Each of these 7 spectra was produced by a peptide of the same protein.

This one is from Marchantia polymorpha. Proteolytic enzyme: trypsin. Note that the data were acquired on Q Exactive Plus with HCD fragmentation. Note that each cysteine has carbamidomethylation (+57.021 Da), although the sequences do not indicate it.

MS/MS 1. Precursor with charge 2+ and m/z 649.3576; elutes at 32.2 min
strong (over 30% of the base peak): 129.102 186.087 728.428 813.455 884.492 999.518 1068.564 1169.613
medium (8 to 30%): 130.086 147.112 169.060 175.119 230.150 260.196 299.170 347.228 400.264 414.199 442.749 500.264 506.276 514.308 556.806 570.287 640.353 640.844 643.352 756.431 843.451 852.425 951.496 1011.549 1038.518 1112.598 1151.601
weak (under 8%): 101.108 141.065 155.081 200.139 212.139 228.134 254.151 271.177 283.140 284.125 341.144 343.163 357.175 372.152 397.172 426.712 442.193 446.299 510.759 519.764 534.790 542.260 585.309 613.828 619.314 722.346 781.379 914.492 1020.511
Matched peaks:
129.10	y1-H2O
186.09	int NA
728.43	y7
1068.56	y11
1169.61	y12
570.29	b6
147.11	y1
347.23	y3
640.84	precursor-NH3++
640.35	precursor-H2O++
506.28	y10++
1151.60	b12
230.15	b2
1011.55	y10
260.20	y2
852.43	b9
1038.52	b11
951.50	b10
843.45	y8
130.09	y1-NH3
341.14	int GPAD
101.11	a1
914.49	y9
212.14	b2-H2O
585.31	y12++
534.79	y11++
284.13	int PAD
1020.51	b11-H2O
426.71	b9++
519.76	b11++
155.08	int GP
446.30	y4
283.14	int PNA
510.76	b11-H2O++
781.38	b8
Best candidate: KTGPADPNAVSLK (very high, 99%)

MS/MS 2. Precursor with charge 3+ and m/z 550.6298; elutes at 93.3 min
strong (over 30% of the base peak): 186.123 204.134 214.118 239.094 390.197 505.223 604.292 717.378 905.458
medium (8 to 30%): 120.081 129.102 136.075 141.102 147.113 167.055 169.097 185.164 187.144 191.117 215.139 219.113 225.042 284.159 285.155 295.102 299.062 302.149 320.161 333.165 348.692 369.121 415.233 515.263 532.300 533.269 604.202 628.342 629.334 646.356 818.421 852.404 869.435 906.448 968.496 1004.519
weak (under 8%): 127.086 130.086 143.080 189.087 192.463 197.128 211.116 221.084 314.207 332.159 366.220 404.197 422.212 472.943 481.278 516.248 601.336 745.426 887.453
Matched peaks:
186.12	a2
604.29	y6
505.22	y5
905.46	y9
214.12	b2
390.20	y4
717.38	y7
204.13	y2
120.08	Imm-F
129.10	y1-H2O
215.14	int TL
285.16	b3
187.14	int TL-CO
628.34	b6-H2O
818.42	y8
646.36	b6
515.26	b5-H2O
320.16	int AFT
147.11	y1
219.11	int AF
629.33	b6-NH3
1004.52	y10
302.15	int AFT-H2O
191.12	int AF-CO
533.27	b5
745.43	b7
197.13	int TL-H2O
516.25	b5-NH3
887.45	y9-H2O
130.09	y1-NH3
189.09	int ST
314.21	int TLV
Best candidate: NVAFTLVSTLVDGEGK (very high, 99%)

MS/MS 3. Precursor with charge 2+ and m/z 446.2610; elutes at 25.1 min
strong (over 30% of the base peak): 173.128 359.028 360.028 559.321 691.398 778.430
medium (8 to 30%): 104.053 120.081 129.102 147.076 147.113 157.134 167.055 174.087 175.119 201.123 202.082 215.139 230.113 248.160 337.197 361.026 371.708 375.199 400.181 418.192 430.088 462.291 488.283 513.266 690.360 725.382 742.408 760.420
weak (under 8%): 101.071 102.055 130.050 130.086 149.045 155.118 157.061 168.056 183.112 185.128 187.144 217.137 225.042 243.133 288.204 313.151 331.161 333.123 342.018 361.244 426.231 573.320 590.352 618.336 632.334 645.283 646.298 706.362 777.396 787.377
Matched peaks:
778.43	y7
691.40	y6
173.13	a2
201.12	b2
147.11	y1
248.16	y2
337.20	y6-H2O++
462.29	y4
129.10	y1-H2O
513.27	b5-H2O
418.19	int STQT
760.42	y7-H2O
590.35	y5
361.24	y3
130.09	y1-NH3
313.15	int TQT-H2O
331.16	int TQT
101.07	Imm-Q
573.32	y5-NH3
183.11	b2-H2O
Best candidate: ISTQTITK (very high, 99%)
Apparently also in the isolation window: NSMAIAER (2+, m/z 446.22): y1 175.12, b2 202.08, b3 333.12, y3 375.20, y4 488.28, y5 559.32, y6 690.36, y7 777.40

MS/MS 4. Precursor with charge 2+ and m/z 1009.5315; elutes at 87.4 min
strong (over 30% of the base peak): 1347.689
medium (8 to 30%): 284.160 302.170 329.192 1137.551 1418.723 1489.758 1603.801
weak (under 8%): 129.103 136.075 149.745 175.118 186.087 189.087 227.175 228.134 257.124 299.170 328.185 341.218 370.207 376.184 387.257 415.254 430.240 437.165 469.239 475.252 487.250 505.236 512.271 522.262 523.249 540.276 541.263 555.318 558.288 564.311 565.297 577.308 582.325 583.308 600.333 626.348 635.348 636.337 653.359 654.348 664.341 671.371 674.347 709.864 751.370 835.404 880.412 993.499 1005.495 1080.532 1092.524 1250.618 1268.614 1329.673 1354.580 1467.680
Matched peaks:
1347.69	y13
1418.72	y14
284.16	b3-H2O
329.19	y3
1603.80	y16
1137.55	y11
302.17	b3
1489.76	y15
674.35	y13++
600.33	b6
671.37	b7
751.37	y7
430.24	y4
299.17	int INA
654.35	b7-NH3
415.25	b4
583.31	b6-NH3
653.36	b7-H2O
370.21	int INAA
582.33	b6-H2O
1080.53	y10
880.41	y8
512.27	b5-NH3
1329.67	y13-H2O
257.12	int NAA
175.12	y1
993.50	y9
387.26	a4
577.31	y5
228.13	int IN
664.34	y6
709.86	y14++
341.22	int LIN
227.18	int LI
186.09	int NA
189.09	b2
Best candidate: STLINAAPIGSLESSFTPGR (very high, 99%)

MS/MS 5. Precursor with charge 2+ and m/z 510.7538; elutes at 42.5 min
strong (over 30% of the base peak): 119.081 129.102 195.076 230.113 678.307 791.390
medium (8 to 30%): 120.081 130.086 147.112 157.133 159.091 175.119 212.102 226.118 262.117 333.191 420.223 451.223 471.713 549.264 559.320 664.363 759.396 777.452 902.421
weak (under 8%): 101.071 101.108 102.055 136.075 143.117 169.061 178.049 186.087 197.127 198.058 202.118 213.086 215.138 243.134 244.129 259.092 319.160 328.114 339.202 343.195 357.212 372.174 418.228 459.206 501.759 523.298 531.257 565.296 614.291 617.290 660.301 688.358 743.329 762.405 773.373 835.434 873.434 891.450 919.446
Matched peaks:
791.39	y6
230.11	b2
129.10	y1-H2O
678.31	y5
147.11	y1
549.26	y4
420.22	y3
333.19	y2
902.42	y7-NH3
451.22	y7-H2O++
130.09	y1-NH3
212.10	b2-H2O
159.09	Imm-W
202.12	a2
101.07	Imm-Q
243.13	int LE
531.26	y4-H2O
660.30	y5-H2O
773.37	y6-H2O
102.06	Imm-E
372.17	int LEE
215.14	int LE-CO
213.09	b2-NH3
343.20	b3
919.45	y7
459.21	int LEES
259.09	int EE
101.11	Imm-K
Best candidate: TQLEESWK (very high, 99%)

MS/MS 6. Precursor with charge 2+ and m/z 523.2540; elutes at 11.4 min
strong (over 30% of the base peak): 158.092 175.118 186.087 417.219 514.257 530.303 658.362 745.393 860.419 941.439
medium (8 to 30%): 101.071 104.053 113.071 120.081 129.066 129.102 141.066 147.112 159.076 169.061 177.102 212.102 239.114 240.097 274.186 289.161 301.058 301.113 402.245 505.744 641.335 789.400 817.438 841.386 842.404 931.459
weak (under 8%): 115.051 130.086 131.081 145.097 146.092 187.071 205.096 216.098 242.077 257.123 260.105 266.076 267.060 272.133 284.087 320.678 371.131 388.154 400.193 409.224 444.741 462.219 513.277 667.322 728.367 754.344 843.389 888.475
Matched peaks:
860.42	y7
158.09	a2
186.09	b2
745.39	y6
530.30	y4
658.36	y5
417.22	y3
175.12	y1
641.34	y5-NH3
289.16	y2
301.11	b3
101.07	Imm-Q
169.06	b2-NH3
842.40	y7-H2O
931.46	y8
159.08	int AD-CO
843.39	y7-NH3
400.19	y3-NH3
513.28	y4-NH3
284.09	b3-NH3
728.37	y6-NH3
216.10	int SQ
187.07	int AD
272.13	y2-NH3
Best candidate: NADSQLQNR (very high, 99%)

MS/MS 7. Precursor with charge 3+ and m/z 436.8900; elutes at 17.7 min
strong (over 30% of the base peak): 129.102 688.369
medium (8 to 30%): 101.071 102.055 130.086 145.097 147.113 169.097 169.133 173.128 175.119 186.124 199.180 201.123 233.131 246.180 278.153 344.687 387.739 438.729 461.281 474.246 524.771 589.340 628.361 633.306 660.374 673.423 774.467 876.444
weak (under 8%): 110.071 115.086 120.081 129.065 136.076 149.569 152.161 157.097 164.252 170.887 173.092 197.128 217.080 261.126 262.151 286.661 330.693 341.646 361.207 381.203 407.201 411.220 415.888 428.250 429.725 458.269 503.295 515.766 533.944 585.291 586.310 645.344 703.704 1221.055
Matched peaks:
175.12	y1
461.28	y4
233.13	a2
524.77	y10++
876.44	y8
660.37	y6
438.73	y8++
589.34	y5
102.06	Imm-E
474.25	y9++
101.07	Imm-Q
197.13	b2-CH4SO
429.73	y8-H2O++
261.13	b2
330.69	y6++
286.66	y5-NH3++
515.77	y10-H2O++
Best candidate: M[Oxidation]LTASEAQSAKR (very high, 99%)

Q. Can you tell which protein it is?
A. Lipoxygenase (AXG93_2381s1250, A0A176VNA9).

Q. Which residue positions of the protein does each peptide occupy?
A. KTGPADPNAVSLK (91-103), NVAFTLVSTLVDGEGK (129-144), TQLEESWK (151-158), MLTASEAQSAKR (502-513), ISTQTITK (530-537), STLINAAPIGSLESSFTPGR (658-677), NADSQLQNR (916-924).

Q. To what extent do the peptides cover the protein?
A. Sequence coverage: 86/955 residues, 9%.